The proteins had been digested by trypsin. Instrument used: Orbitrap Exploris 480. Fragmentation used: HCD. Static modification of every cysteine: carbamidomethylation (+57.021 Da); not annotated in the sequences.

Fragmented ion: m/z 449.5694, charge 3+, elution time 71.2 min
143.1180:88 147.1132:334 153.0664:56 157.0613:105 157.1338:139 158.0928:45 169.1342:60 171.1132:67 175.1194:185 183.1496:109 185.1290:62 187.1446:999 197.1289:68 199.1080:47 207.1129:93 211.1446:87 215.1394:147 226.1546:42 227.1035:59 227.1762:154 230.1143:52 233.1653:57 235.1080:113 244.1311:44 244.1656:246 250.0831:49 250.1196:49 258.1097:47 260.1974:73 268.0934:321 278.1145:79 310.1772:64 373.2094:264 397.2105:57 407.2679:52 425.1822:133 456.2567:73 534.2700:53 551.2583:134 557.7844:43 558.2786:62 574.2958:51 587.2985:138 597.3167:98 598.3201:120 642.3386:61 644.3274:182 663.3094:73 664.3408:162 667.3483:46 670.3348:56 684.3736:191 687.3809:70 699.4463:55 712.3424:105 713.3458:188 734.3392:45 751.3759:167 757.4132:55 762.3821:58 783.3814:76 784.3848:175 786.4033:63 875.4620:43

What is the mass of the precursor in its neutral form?
Evaluating 3 × (m/z − 1.00728) gives 1345.686 Da.

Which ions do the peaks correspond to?
147.1132 = y1 +K, 397.2105 = y3 +YS, 199.1080 = y3²⁺, 534.2700 = y4 +H, 663.3094 = y5 +E, 762.3821 = y6 +V, 875.4620 = y7 +L, 215.1394 = b2 +TL, 557.7844 = y9-H2O²⁺, 558.2786 = y9-NH3²⁺, 197.1289 = b2-H2O, 187.1446 = a2

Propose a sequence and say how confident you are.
{"TLQELVEHYSK": "99%"}

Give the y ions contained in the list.
y1, y3, y4, y5, y6 and y7.

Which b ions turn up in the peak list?
b2.

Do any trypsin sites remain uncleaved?
None.